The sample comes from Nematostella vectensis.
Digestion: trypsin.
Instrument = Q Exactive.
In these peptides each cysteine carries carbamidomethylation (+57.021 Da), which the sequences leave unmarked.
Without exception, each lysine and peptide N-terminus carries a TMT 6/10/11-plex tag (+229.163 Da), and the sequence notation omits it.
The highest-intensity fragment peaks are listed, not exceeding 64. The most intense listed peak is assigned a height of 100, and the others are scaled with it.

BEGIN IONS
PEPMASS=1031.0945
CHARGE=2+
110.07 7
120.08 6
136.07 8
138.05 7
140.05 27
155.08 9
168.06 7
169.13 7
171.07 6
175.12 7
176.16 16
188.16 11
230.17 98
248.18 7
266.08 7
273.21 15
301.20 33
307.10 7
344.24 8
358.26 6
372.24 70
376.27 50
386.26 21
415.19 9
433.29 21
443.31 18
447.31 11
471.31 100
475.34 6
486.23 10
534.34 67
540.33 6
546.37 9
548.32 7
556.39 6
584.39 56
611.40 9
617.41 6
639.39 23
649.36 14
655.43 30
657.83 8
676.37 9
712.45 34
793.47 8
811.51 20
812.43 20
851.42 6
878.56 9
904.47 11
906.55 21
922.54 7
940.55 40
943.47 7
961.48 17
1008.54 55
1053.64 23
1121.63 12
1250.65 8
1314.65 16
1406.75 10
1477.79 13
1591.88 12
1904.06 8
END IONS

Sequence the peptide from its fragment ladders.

The precursor m/z of 1031.0945 at charge 2+ translates to a neutral mass of 2060.174 Da.

With water plus a proton (19.018) as the starting point, the y ladder from the C-terminus reads:
y1 376.27: +357.25 = K(+229.16)
y2 447.31: +71.04 = A
y3 534.34: +87.03 = S
y4 649.36: +115.02 = D
y5 812.43: +163.07 = Y
y7 1008.54: +196.11 = perhaps P + V (order unknown)
y8 1121.63: +113.09 = L/I
y(n) 1406.75: +285.12 = a stretch of undetermined residues
y(n) 1477.79: +71.04 = A
From: last y ion; to: whole peptide (MH+); difference: 583.39 = a stretch of undetermined residues

Series: b; read from: N-terminus; start: a proton (1.007):
b1 301.20: +300.19 = A with the terminal +229.16
b2 372.24: +71.04 = A
b3 471.31: +99.07 = V
b4 584.39: +113.08 = L/I
b5 655.43: +71.04 = A
b6 712.45: +57.02 = G
b7 811.51: +99.06 = V
b8 940.55: +129.04 = E
b9 1053.64: +113.09 = L/I

So far the sequence reads AAVLAGVEL(196.11 Da)YDSAK, with masses in place of the unread parts. Each L may be isoleucine.

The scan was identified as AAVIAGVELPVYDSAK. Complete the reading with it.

PV weighs 196.121, for the gap of 196.11.
The whole peptide comes to 2060.192 Da, against 2060.174 measured.

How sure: 0.99
Fragment assignments:
471.31  b3
230.17  cleaved tag
372.24  b2
534.34  y3
584.39  b4
1008.54  y7
376.27  y1
940.55  b8
712.45  b6
301.20  b1
655.43  b5
1053.64  b9
812.43  y5
811.51  b7
443.31  a3
273.21  a1
649.36  y4
1477.79  y12
1121.63  y8
447.31  y2
1406.75  y11
344.24  a2
136.07  imm Y
922.54  b8-18
358.26  y1-18
556.39  a4